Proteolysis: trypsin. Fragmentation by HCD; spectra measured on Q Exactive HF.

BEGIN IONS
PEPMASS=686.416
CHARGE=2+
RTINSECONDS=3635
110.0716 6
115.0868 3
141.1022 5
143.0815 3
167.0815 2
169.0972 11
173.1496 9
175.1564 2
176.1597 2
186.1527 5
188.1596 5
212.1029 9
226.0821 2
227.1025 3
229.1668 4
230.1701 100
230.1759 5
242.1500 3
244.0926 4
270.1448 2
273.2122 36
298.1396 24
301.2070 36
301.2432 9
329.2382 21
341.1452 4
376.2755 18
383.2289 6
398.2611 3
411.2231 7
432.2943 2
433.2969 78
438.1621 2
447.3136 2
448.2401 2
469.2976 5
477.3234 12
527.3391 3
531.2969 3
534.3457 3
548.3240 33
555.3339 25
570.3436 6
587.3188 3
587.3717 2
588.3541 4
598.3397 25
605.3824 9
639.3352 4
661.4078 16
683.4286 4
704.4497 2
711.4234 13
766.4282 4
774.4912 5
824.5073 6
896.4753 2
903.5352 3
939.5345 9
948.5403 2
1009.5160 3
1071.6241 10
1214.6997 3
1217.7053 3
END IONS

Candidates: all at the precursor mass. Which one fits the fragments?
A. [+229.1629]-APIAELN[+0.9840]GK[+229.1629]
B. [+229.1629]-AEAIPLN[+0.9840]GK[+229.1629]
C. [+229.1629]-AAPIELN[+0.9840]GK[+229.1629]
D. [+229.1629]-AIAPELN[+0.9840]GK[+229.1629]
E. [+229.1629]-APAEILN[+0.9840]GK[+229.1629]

Candidate E.

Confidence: almost certain
Annotated peaks:
141.1022,int(PA-CO)
169.0972,int(PA)
230.1701,whole tag
273.2122,a1
298.1396,int(PAE)
301.2070,b1
376.2755,y1
398.2611,b2
411.2231,int(PAEI)
433.2969,y2
469.2976,b3
531.2969,y3-NH3
548.3240,y3
570.3436,a4
598.3397,b4
639.3352,int(PAEILN[+0.9840])
661.4078,y4
683.4286,a5
711.4234,b5
774.4912,y5
824.5073,b6
903.5352,y6
939.5345,b7
1071.6241,y8